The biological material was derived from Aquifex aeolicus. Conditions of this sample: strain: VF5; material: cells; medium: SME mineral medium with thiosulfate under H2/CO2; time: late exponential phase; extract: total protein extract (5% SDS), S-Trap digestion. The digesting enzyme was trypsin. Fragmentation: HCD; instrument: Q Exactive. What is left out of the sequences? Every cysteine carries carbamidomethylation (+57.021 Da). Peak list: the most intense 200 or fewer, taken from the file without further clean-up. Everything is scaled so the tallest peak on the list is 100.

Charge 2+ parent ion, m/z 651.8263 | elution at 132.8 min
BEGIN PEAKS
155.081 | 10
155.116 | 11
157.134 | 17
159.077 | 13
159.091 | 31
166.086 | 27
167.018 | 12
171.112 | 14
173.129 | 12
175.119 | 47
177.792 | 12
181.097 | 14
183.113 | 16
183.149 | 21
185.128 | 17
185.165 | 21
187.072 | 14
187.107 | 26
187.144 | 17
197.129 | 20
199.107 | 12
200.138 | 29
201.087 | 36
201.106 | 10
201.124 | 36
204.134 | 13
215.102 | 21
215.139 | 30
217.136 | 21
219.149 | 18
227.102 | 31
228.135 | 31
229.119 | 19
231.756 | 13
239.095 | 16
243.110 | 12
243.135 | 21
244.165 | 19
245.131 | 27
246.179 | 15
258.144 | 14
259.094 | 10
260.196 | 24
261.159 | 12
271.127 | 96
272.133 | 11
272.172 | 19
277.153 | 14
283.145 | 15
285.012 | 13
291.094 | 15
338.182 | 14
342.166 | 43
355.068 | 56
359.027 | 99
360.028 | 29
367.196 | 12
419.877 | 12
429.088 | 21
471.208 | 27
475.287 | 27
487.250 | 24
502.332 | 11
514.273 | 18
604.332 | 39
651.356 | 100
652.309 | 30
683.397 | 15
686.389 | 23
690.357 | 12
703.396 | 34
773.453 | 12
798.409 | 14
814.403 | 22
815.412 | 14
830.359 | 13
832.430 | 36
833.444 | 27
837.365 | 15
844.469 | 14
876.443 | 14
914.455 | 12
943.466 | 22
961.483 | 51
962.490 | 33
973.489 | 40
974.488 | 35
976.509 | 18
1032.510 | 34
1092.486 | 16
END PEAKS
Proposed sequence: [Formyl]-ELAEEVENTIK
Chance of being right: 0.90
Mods: formylation on the N-terminus | Formula: C55H91N13O23 | Monoisotopic mass: 1301.6351 Da | Precursor error: +2.3 ppm | Explained intensity: 23% | Neutral mass: 1301.638 Da
Labelled peaks: 271.13 [b2], 961.48 [y8], 342.17 [b3], 604.33 [y5], 832.43 [y7], 703.40 [y6], 1032.51 [y9], 962.49 [y8 M+1], 471.21 [b4], 475.29 [y4], 260.20 [y2], 943.47 [y8-H2O], 243.14 [a2], 272.13 [b2 M+1]